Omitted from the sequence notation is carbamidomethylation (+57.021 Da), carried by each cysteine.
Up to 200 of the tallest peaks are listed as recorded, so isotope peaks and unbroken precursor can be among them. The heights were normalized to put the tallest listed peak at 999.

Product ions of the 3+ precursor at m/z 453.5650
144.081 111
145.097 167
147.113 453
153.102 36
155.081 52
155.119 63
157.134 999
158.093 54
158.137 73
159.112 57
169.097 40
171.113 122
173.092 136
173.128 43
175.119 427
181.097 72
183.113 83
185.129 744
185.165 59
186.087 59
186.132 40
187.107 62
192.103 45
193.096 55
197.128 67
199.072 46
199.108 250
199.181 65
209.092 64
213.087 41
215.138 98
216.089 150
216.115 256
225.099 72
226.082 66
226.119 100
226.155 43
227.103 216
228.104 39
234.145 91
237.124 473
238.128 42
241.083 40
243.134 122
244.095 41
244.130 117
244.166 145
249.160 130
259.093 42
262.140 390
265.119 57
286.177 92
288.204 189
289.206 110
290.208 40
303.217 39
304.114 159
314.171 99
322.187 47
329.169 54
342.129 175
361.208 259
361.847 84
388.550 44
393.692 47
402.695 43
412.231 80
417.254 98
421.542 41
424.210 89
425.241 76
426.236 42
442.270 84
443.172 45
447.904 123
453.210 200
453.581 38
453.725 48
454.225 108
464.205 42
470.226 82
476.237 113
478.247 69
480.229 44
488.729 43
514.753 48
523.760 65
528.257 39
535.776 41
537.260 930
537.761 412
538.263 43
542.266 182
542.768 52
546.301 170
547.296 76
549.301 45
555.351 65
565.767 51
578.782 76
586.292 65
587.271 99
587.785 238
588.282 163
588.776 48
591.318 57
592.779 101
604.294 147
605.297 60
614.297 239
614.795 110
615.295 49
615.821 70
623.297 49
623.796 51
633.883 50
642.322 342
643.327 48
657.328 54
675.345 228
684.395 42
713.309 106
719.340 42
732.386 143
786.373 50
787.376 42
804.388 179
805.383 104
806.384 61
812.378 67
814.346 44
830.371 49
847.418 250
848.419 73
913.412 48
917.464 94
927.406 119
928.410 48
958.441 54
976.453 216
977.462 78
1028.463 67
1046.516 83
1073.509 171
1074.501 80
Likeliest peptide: LATPEDKQDVDK [very high]
Formula: C57H95N15O23
Calculated mass: 1357.6725 Da
Matched intensity: 51%
Protein match: Septin-5 (SEPTIN5, Q0VC68)
Protein positions: 11-22
Species: Bos taurus
Measured neutral mass: 1357.673 Da
Residues whose order the peaks leave open: none
Peak assignments: [(145.10, "internal-AT-CO"), (147.11, "y1"), (155.08, "internal-AT-H2O"), (157.13, "a2"), (158.14, "a2 M+1"), (171.11, "internal-TP-CO"), (173.09, "internal-AT"), (181.10, "internal-TP-H2O"), (185.13, "b2"), (186.13, "b2 M+1"), (199.11, "internal-TP"), (209.09, "internal-PE-H2O"), (227.10, "internal-PE"), (228.10, "internal-PE M+1"), (244.10, "internal-QD"), (244.13, "y2-H2O"), (262.14, "y2"), (286.18, "b3"), (342.13, "internal-PED"), (361.21, "y3"), (424.21, "y7²⁺"), (470.23, "internal-PEDK"), (476.24, "y4"), (488.73, "y8²⁺"), (528.26, "y9-H2O²⁺"), (537.26, "y9²⁺"), (537.76, "y9²⁺ M+1"), (538.26, "y9²⁺ M+2"), (578.78, "y10-H2O²⁺"), (586.29, "y5-H2O"), (587.27, "y5-NH3"), (587.79, "y10²⁺"), (588.28, "y10²⁺ M+1"), (604.29, "y5"), (605.30, "y5 M+1"), (614.30, "y11-H2O²⁺"), (614.80, "y11-H2O²⁺ M+1"), (615.30, "y11-H2O²⁺ M+2"), (623.30, "y11²⁺"), (623.80, "y11²⁺ M+1"), (713.31, "internal-PEDKQD"), (732.39, "y6"), (847.42, "y7"), (848.42, "y7 M+1"), (958.44, "y8-H2O"), (976.45, "y8"), (977.46, "y8 M+1"), (1073.51, "y9")]

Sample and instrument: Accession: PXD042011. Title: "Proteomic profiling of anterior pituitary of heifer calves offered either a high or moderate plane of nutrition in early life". Sample organism: Bos taurus. Sample conditions: material: anterior pituitary; treatment: high plane of nutrition; time: 21 weeks of age. The protease used was trypsin. Tandem mass spectra were obtained on Q Exactive HF by means of HCD fragmentation.